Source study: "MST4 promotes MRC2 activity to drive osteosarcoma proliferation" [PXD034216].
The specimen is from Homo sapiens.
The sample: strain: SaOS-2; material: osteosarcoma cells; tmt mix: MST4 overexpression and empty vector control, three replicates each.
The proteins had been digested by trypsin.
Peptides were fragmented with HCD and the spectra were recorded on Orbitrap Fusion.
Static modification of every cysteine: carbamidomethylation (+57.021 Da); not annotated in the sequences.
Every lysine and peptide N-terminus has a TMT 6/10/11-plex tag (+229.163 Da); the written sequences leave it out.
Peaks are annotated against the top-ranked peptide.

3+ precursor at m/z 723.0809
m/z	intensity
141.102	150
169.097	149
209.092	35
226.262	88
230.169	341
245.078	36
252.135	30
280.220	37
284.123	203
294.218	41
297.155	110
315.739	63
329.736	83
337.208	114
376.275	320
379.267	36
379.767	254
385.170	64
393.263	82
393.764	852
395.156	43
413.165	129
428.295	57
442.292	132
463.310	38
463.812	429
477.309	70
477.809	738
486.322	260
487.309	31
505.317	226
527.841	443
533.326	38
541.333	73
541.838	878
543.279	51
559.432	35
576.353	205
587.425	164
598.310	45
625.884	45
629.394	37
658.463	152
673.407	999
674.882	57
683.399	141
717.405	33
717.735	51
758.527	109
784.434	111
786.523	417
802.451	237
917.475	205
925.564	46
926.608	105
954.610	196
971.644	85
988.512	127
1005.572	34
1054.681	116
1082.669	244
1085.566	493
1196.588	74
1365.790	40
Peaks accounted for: y1 (376.275) | y2 (505.317) | y3 (576.353) | y4 (673.407) | y4++ (337.208) | y5 (802.451) | y6 (917.475) | y7 (988.512) | y8 (1085.566) | b1 (587.425) | b1++ (294.218) | b2 (658.463) | b2++ (329.736) | b3 (786.523) | b3++ (393.764) | b4++ (442.292) | b5 (954.610) | b5++ (477.809) | b6 (1082.669) | b6++ (541.838) | b8++ (625.884) | b9 (1365.790) | b9++ (683.399) | y2-H2O (487.309) | y5-H2O (784.434) | y9-NH3 (1196.588) | y9-H2O++ (598.310) | b6-NH3++ (533.326) | b9-NH3++ (674.882) | a1 (559.432) | a3 (758.527) | a6 (1054.681) | precursor-NH3+++ (717.405) | PA-CO internal (141.102) | PA internal (169.097) | DE internal (245.078) | PAD internal (284.123) | AQP internal (297.155) | PADE internal (413.165) | whole tag (230.169) | precursor-NH3+++ iso1 (717.735)
Peptide: KAQPAQPADEPAEK
Estimated confidence: almost certain, 99%
Mods: only the fixed ones | Elemental formula: C87[13C]12H162N21[15N]3O29 | Error: -2.1 ppm | Share of listed intensity explained: 78% | Protein match: Proteasome subunit alpha type-1 (PSMA1, P25786) | Location: 243-256 | Protein's organism: Homo sapiens | Measured neutral mass: 2166.221 Da | Order not shown by the fragments: none